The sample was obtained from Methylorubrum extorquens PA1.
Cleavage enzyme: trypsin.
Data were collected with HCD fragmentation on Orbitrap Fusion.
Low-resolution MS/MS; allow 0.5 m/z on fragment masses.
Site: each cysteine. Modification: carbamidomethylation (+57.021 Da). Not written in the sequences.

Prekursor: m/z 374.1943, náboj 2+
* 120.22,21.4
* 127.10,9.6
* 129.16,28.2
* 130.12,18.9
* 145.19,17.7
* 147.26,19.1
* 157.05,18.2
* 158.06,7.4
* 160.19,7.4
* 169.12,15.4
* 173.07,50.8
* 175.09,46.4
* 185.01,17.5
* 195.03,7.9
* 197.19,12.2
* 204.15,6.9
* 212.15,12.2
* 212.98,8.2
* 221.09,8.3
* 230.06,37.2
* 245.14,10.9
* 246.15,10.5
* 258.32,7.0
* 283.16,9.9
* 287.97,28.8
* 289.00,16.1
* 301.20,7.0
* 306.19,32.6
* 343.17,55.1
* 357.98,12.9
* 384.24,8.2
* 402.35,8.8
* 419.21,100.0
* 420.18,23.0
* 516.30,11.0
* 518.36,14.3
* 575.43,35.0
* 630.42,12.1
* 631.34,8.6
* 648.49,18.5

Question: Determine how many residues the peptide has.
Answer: Length: 7 residues.

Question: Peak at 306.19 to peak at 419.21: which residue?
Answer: Difference 113.02, in line with leucine or isoleucine (L/I) (residue mass 113.08).

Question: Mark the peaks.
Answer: 175.09 is y1, 306.19 is y2, 419.21 is y3, 518.36 is y4, 575.43 is y5, 173.07 is b2, 230.06 is b3, 157.05 is y1-H2O, 212.15 is b3-H2O, 301.20 is a4, 420.18 is y3 M+1

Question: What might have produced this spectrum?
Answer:
1. DGGVLMR (prob. 0.99)